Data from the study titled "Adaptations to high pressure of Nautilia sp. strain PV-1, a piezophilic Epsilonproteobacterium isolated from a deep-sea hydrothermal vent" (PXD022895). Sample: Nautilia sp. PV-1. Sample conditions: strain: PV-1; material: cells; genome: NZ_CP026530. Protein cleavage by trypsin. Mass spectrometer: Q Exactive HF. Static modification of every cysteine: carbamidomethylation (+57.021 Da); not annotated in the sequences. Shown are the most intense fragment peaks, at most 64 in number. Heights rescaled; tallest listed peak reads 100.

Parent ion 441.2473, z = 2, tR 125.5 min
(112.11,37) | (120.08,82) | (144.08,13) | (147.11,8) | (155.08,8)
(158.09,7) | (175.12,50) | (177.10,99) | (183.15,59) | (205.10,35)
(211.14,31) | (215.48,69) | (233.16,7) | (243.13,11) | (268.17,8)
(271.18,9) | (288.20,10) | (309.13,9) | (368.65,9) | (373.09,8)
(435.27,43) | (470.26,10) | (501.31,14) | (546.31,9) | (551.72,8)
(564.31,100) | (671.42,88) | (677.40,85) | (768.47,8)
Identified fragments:
| m/z | ion |
|---|---|
| 120.08 | immonium F |
| 158.09 | y1-NH3 |
| 175.12 | y1 |
| 177.10 | a2 |
| 205.10 | b2 |
| 243.13 | internal IE |
| 271.18 | y2-NH3 |
| 288.20 | y2 |
| 435.27 | y3 |
| 546.31 | y4-H2O |
| 564.31 | y4 |
| 677.40 | y5 |
Possible peptides:
* GFIEFIR	99%
Chemical formula: C43H64N10O10 | Monoisotopic mass: 880.4807 Da | Error: -0.7 ppm | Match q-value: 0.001 | Protein: DnaJ domain protein (NAMH_1537, B9L6D8) | Neutral mass: 880.480 Da | Order taken from the database: G1-F2